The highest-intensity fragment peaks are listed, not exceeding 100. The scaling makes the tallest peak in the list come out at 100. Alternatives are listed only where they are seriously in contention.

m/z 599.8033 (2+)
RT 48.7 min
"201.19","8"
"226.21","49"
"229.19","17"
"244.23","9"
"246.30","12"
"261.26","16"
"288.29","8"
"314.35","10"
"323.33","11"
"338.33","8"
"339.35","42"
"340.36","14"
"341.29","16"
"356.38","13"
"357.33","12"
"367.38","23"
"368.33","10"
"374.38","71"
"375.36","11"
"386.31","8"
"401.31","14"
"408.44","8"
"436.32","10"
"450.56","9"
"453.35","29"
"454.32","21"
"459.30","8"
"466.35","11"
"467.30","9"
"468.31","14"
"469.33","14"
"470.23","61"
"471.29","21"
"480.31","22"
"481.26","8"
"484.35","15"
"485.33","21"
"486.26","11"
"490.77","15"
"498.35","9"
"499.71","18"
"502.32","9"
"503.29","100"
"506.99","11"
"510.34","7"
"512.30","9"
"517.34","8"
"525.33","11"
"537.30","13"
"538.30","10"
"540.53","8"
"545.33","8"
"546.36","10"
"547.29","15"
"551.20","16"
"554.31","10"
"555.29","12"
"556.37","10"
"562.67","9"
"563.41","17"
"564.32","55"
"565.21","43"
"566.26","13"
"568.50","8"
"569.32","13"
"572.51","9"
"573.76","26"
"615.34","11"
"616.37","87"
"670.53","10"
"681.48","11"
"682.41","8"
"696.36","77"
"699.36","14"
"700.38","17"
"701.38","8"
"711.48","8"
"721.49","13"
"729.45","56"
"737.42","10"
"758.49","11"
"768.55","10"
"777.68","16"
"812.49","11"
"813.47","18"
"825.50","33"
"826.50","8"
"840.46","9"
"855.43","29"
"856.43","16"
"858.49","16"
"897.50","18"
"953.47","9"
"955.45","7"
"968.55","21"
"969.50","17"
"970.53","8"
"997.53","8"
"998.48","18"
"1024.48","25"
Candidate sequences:
  [Gln->pyro-Glu]-QASAELLEQAR, 99%
Order not shown by the fragments: Q1-A4
Peak annotations: [(246.30, "y2 +AR"), (374.38, "y3 +Q"), (503.29, "y4 +E"), (616.37, "y5 +L"), (729.45, "y6 +L"), (858.49, "y7 +E"), (341.29, "b4"), (470.23, "b5 +E"), (696.36, "b7 +LL"), (825.50, "b8 +E"), (953.47, "b9 +Q"), (1024.48, "b10 +A"), (229.19, "y2-17"), (711.48, "y6-18"), (840.46, "y7-18"), (375.36, "y3 M+1"), (471.29, "b5 M+1"), (826.50, "b8 M+1")]

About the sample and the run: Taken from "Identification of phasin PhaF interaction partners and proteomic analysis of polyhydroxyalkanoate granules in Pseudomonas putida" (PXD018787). The sample analysed here came from Pseudomonas putida KT2440. The sample: strain: KT2440; material: PHA granules; medium: M63 nitrogen-limited minimal medium with 15 mM sodium octanoate; time: 24 hours; extract: sucrose gradient granule isolation. Digestion of the proteins employed trypsin. How were the spectra acquired? On LTQ Orbitrap Velos, using CID. MS2 resolution: low (0.5 m/z tolerance).